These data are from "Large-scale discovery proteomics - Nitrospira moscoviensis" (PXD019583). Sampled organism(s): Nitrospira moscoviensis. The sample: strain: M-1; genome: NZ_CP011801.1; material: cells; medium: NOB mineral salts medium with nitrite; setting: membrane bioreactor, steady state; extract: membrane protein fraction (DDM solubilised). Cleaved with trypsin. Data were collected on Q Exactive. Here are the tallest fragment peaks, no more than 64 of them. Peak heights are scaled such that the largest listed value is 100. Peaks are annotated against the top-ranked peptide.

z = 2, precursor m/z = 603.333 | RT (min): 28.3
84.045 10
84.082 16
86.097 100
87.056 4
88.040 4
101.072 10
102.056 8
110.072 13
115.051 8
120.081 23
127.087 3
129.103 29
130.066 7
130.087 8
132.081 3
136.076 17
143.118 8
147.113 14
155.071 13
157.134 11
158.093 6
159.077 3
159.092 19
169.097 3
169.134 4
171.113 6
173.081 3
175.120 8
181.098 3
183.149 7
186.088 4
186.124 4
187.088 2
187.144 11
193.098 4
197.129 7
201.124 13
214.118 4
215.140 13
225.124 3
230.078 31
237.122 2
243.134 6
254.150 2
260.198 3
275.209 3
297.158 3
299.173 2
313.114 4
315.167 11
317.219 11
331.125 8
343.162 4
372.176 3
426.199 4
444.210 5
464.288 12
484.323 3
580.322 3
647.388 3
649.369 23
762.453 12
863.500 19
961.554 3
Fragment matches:
- y1 +K, 147.113
- y2 +L, 260.198
- y3 +G, 317.219
- y4 +F, 464.288
- y6 +GQ, 649.369
- y7 +L, 762.453
- y8 +T, 863.500
- b2 +GG, 115.051
- b3 +D, 230.078
- b4 +I, 343.162
- b5 +T, 444.210
- y1-H2O, 129.103
- y1-NH3, 130.087
- b5-H2O, 426.199
- a2, 87.056
- a4, 315.167
- int LG-CO, 143.118
- int GQ-CO, 158.093
- int LG, 171.113
- int GQ, 186.088
- int IT-CO, 187.144
- int IT-H2O, 197.129
- int IT, 215.140
- int LGQ, 299.173
- Q-NH3 immonium, 84.045
- K-NH3 immonium, 84.082
- L/I immonium, 86.097
- D immonium, 88.040
- Q immonium, 101.072
- F immonium, 120.081
Peptide call: GGDITLGQFGLK
Conf.: 99%
PTMs: none
Monoisotopic mass: 1204.6452 Da
Intensity explained: 68%
Cleavages seen: 9 of 11
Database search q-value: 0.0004
From protein: Large ribosomal subunit protein uL16 (rplP, A0A0K2G9J2)
Position in protein: 24-35
Observed mass: 1204.651 Da